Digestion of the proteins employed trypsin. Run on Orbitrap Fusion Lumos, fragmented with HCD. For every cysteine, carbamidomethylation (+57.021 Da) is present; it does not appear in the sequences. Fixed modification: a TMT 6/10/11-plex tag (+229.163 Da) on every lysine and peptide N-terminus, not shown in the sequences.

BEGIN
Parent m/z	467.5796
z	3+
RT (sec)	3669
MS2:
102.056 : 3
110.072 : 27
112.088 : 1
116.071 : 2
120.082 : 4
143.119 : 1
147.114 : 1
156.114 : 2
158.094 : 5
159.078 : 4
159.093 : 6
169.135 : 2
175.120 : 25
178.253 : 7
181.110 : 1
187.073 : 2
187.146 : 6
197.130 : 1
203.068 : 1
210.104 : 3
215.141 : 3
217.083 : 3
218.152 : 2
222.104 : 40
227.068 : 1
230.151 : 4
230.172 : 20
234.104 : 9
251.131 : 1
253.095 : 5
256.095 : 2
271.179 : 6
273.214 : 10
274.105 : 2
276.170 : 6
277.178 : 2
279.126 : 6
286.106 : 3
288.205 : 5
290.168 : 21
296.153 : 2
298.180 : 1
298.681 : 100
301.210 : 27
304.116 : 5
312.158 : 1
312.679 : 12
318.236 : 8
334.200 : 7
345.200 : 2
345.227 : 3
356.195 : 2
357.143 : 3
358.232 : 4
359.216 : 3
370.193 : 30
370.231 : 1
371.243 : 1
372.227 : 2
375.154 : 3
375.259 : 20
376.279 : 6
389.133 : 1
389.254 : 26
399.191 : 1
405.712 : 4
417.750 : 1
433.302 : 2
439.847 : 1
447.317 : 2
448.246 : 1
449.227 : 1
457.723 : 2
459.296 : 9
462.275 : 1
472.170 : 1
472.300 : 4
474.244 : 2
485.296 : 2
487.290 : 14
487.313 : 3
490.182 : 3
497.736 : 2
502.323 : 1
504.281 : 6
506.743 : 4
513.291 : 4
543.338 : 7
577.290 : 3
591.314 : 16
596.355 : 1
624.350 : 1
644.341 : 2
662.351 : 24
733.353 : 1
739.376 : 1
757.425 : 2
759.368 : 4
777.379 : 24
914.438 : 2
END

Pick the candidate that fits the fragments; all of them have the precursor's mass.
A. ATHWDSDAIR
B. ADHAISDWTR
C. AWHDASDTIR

C fits best. Matched b and y ions by option: 3 for A, 4 for B and 18 for C.

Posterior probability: 0.99
Assignments: imm H at 110.072; imm R-NH3 at 112.088; y1-NH3+ at 158.094; int. AS at 159.078; imm W at 159.093; y1+ at 175.120; int. DA at 187.073; int. TI-CO at 187.146; int. TI-H2O at 197.130; int. SD at 203.068; int. TI at 215.141; int. DT at 217.083; intact tag at 230.172; int. HD at 253.095; int. DAS-H2O at 256.095; y2-NH3+ at 271.179; a1+ at 273.214; int. DAS at 274.105; int. SDT-H2O at 286.106; y2+ at 288.205; b1+ at 301.210; int. SDT at 304.116; b3++ at 312.679; b4++ at 370.193; y3-H2O+ at 371.243; y3-NH3+ at 372.227; int. ASDT at 375.154; int. DASD at 389.133; y3+ at 389.254; b5++ at 405.712; b6++ at 449.227; y8++ at 457.723; a2+ at 459.296; b2+ at 487.290; b7-H2O++ at 497.736; y4+ at 504.281; b7++ at 506.743; y5+ at 591.314; a3+ at 596.355; b3+ at 624.350; y6-H2O+ at 644.341; y6+ at 662.351; b4+ at 739.376; y7-H2O+ at 759.368; y7+ at 777.379; y8+ at 914.438